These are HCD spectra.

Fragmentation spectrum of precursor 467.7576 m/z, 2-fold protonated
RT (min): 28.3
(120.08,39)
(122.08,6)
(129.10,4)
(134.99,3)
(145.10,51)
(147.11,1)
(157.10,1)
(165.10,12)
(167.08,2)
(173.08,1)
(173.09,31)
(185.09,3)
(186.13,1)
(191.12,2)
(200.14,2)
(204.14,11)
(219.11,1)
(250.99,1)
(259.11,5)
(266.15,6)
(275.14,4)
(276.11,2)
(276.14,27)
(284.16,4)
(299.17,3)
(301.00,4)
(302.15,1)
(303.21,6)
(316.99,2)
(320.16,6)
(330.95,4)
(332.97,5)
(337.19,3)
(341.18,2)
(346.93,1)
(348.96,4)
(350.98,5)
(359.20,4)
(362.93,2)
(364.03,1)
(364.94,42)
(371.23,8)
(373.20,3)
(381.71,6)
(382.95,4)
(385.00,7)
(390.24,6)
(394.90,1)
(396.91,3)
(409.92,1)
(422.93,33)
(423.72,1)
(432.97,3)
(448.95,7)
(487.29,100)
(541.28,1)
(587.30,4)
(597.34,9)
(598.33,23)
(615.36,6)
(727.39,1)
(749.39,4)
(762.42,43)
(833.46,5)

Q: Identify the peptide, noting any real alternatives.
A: TAFQPSVGK
Confidence: 99%
Other candidates: none

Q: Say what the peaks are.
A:
* 120.08 = Imm-F
* 129.10 = y1-H2O
* 145.10 = a2
* 147.11 = y1
* 157.10 = int. VG
* 167.08 = int. PS-H2O
* 173.09 = b2
* 185.09 = int. PS
* 186.13 = y2-H2O
* 191.12 = int. AF-CO
* 204.14 = y2
* 219.11 = int. AF
* 266.15 = int. PSV-H2O
* 276.14 = int. FQ
* 284.16 = int. PSV
* 299.17 = y6-H2O 2+
* 302.15 = b3-H2O
* 303.21 = y3
* 320.16 = b3
* 341.18 = int. PSVG
* 373.20 = y7-NH3 2+
* 381.71 = y7 2+
* 390.24 = y4
* 487.29 = y5
* 597.34 = y6-H2O
* 598.33 = y6-NH3
* 615.36 = y6
* 762.42 = y7
* 833.46 = y8